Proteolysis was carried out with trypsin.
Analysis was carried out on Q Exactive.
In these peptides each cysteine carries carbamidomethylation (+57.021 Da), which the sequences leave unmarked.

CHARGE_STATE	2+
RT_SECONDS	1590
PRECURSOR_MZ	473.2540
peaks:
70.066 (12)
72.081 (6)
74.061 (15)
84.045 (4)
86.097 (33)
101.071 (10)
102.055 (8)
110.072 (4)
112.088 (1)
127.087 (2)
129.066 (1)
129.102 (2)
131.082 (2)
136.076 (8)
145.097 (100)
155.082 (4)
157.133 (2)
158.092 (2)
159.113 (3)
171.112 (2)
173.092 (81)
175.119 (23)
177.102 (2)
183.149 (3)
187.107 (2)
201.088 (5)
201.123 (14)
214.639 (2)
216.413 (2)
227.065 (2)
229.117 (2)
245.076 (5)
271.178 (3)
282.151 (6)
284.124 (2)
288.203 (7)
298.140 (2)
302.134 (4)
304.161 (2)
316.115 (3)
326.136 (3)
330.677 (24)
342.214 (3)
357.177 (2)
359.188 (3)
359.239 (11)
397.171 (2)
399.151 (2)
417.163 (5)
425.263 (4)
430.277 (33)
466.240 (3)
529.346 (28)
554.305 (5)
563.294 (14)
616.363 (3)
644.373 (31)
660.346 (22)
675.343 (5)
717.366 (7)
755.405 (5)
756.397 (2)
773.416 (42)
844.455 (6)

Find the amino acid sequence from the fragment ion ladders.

The precursor appears at m/z 473.2540 with charge 2+; its neutral mass is 944.493 Da.

y series (read from the C-terminus; start 19.018, water plus a proton):
y1 175.119: +156.101 = R
y2 288.203: +113.084 = L/I
y3 359.239: +71.036 = A
y4 430.277: +71.038 = A
y5 529.346: +99.069 = V
y6 644.373: +115.027 = D
y7 773.416: +129.043 = E
y8 844.455: +71.039 = A
From the end of the y ladder to the whole peptide (MH+): 101.05 = T

We read the b series from the N-terminus, starting from a proton (1.007):
b2 173.092: +172.085 = possibly A + T (order not shown)
b3 302.134: +129.042 = E
b4 417.163: +115.029 = D

The match is the peptide TAEDVAALR. Its calculated mass is 944.493 Da. The mass differences alone cannot distinguish L from I.

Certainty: firm, 99%
Explained peaks: 175.119 = y1; 288.203 = y2; 359.239 = y3; 430.277 = y4; 529.346 = y5; 644.373 = y6; 773.416 = y7; 844.455 = y8; 173.092 = b2; 302.134 = b3; 417.163 = b4; 158.092 = y1-NH3; 271.178 = y2-NH3; 342.214 = y3-NH3; 755.405 = y7-H2O; 756.397 = y7-NH3; 155.082 = b2-H2O; 284.124 = b3-H2O; 399.151 = b4-H2O; 74.061 = a1; 145.097 = a2; 171.112 = internal VA; 201.088 = internal AE; 227.065 = internal ED-H2O; 245.076 = internal ED; 316.115 = internal AED; 357.177 = internal DVAA; 72.081 = immonium V; 84.045 = immonium E-H2O; 86.097 = immonium L/I; 102.055 = immonium E; 112.088 = immonium R-NH3